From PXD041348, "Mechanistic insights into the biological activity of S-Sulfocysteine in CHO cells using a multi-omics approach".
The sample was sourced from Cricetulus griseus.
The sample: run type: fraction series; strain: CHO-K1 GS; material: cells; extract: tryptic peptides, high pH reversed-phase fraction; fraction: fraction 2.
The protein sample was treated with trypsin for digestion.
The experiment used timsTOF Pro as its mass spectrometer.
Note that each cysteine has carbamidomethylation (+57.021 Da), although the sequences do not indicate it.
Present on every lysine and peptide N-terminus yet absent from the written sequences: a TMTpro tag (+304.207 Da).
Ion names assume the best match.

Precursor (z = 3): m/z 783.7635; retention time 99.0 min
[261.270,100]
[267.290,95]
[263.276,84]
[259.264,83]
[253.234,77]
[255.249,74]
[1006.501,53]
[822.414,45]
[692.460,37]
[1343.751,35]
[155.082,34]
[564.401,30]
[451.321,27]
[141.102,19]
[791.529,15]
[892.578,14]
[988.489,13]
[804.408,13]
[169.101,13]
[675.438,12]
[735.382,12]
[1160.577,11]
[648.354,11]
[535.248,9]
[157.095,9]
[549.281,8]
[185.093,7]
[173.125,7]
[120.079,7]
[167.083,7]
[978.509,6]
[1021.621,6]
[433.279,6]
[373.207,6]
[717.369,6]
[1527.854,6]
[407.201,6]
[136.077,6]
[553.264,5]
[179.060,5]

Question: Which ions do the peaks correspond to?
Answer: {"y(1) +K": 451.321, "y(2) +L": 564.401, "y(3) +Q": 692.460, "y(4) +V": 791.529, "y(5) +T": 892.578, "y(6) +E": 1021.621, "y(12)": 1527.854, "b(2) +ED": 549.281, "b(3) +V": 648.354, "b(4) +S": 735.382, "b(5) +S": 822.414, "b(7) +PS": 1006.501, "b(9) +PG": 1160.577, "y(3)-NH3": 675.438, "b(4)-H2O": 717.369, "b(5)-H2O": 804.408, "b(7)-H2O": 988.489, "a(7)": 978.509, "internal PGPAET": 553.264}

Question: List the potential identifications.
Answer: EDVSSPSPGPAETVQLK
Confidence in the match: firm, 99%
Could also be: n/a

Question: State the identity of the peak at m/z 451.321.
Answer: The peak at m/z 451.321 comes from y(1), that is, the last residue (K), charge 1+.

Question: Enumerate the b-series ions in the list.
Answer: b2, b3, b4, b5, b7 and b9.